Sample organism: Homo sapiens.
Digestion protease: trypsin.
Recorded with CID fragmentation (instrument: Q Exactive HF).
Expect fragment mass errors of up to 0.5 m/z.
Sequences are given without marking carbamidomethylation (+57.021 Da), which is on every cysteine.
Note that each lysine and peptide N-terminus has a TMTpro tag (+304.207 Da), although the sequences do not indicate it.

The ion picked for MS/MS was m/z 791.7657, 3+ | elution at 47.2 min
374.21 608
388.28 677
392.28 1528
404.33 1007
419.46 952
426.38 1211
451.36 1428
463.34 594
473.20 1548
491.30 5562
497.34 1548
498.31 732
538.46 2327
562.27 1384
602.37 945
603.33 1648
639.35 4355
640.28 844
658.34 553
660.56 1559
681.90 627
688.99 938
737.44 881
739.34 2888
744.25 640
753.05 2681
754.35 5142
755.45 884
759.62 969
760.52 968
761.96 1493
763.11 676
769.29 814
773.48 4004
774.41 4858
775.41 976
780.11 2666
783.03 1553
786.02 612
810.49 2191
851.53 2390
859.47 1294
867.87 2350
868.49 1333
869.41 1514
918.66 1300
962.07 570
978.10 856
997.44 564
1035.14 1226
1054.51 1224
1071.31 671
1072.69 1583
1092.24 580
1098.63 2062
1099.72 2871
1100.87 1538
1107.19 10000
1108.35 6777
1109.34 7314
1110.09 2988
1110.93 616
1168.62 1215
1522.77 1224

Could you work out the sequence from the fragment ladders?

The precursor's neutral mass is 2372.275 Da, given m/z 791.7657 and charge 3+.

The y ions, taken from the C-terminus, build up from water plus a proton (19.018):
y1 451.36: +432.34 = K(+304.21)
y2 538.46: +87.10 = S
y3 639.35: +100.89 = T
y4 754.35: +115.00 = D
y5 869.41: +115.06 = D
y6 997.44: +128.03 = Q
y7 1054.51: +57.07 = G
y8 1168.62: +114.11 = N
y ion 1522.77: +354.15 = a gap of unknown composition
The gap from the last y ion to the whole peptide (MH+) is 850.51, which corresponds to a gap, perhaps K(+304.21) + N, after taking off the terminal +304.21

What the steps support is {850.51}{354.15}NGQDDTSK; they leave the rest open.

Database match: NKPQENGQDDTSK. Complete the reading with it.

The gap of 850.51 is [+304.2071]-NK[+304.2071], calculated 850.552.
The gap of 354.15 is PQE, calculated 354.154.
Whole peptide: calculated 2372.275 Da, measured 2372.275.

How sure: high
Marked peaks: y1+ (451.36), y2+ (538.46), y3+ (639.35), y4+ (754.35), y5+ (869.41), y6+ (997.44), y7+ (1054.51), y8+ (1168.62), y11+ (1522.77), y11++ (761.96), y12++ (978.10), b2+ (851.53), b2++ (426.38), b5++ (603.33), b6++ (660.56), b7++ (688.99), b9++ (810.49), b10++ (867.87), b11++ (918.66), b12++ (962.07), y4-NH3+ (737.44), b8++ or y11-H2O++ (753.05), p-H2O+++ (786.02), y3+ isotope (640.28), y4+ isotope (755.45)